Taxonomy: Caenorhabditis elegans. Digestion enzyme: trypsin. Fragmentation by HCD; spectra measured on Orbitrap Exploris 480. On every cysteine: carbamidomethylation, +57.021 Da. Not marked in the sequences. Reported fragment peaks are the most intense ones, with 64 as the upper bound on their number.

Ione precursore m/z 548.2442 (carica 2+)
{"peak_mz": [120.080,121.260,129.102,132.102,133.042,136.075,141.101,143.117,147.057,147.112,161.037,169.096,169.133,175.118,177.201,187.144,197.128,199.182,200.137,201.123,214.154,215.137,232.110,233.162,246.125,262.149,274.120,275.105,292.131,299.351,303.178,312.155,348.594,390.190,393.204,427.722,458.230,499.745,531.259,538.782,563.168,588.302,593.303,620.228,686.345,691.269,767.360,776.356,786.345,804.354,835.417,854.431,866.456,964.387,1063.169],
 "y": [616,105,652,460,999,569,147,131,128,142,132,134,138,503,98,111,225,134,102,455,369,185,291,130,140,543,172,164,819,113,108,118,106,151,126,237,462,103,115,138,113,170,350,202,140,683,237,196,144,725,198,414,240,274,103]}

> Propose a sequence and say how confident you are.
1. KSDCEALCL	0.98

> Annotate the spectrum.
m/z 132.102: y1
m/z 133.042: imm. C(cam)
m/z 274.120: y2-18
m/z 292.131: y2
m/z 620.228: b5
m/z 691.269: b6
m/z 776.356: a7
m/z 786.345: b7-18
m/z 804.354: b7
m/z 964.387: b8

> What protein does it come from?
Papilin (mlt-11, B9WRT9), residues 3121 to 3129.

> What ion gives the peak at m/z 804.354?
You are looking at b7 at m/z 804.354, which corresponds to the first 7 residues (KSDCEAL), charge 1+.

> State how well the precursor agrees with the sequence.
Error +0.2 ppm vs. calculated m/z 548.2441.